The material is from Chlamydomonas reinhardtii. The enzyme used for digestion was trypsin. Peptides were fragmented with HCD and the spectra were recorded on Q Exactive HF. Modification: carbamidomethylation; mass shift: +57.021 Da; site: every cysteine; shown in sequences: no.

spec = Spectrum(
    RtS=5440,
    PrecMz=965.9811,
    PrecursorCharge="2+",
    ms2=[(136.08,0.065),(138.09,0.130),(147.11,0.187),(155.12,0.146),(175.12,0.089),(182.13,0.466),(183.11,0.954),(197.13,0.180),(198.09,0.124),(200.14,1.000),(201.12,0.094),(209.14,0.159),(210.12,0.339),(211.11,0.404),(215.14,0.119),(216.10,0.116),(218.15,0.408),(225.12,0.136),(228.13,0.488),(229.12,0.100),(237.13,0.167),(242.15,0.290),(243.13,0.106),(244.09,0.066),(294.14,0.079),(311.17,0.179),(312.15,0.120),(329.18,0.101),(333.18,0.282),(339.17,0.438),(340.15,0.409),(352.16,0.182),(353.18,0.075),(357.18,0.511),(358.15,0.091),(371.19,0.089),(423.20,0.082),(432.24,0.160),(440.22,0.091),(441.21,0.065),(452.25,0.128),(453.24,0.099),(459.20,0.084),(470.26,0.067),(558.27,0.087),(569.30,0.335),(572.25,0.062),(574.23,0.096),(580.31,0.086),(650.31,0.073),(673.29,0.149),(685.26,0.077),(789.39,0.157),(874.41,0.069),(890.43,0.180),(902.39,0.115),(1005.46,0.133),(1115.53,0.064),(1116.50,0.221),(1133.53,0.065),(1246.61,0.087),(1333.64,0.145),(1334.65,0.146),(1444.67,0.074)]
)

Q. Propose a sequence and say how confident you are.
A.
1. QVELQSLQDTGYHVDAK	99%

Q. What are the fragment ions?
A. 147.11 = y1+ +K, 218.15 = y2+ +A, 333.18 = y3+ +D, 432.24 = y4+ +V, 569.30 = y5+ +H, 789.39 = y7+ +GY, 890.43 = y8+ +T, 1005.46 = y9+ +D, 1133.53 = y10+ +Q, 1246.61 = y11+ +L, 1333.64 = y12+ +S, 228.13 = b2+ +QV, 357.18 = b3+ +E, 470.26 = b4+ +L, 201.12 = y2-NH3+, 1115.53 = y10-H2O+, 1116.50 = y10-NH3+, 558.27 = y10-H2O++, 1444.67 = y13-NH3+, 210.12 = b2-H2O+, 211.11 = b2-NH3+, 339.17 = b3-H2O+, 340.15 = b3-NH3+, 452.25 = b4-H2O+, 453.24 = b4-NH3+, 580.31 = b5-H2O+, 200.14 = a2+, 329.18 = a3+, 198.09 = internal QS-H2O, 209.14 = internal HV-CO, 215.14 = internal EL-CO, 216.10 = internal QS, 225.12 = internal EL-H2O, 229.12 = internal VE, 237.13 = internal HV, 242.15 = internal LQ, 243.13 = internal EL, 244.09 = internal QD, 352.16 = internal HVD, 353.18 = internal ELQ-H2O, 358.15 = internal GYH, 371.19 = internal ELQ, 423.20 = internal HVDA, 459.20 = internal TGYH, 136.08 = immonium Y, 1334.65 = y12+ isotope

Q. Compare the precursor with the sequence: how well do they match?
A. The error is +2.3 ppm relative to the theoretical m/z of 965.9789.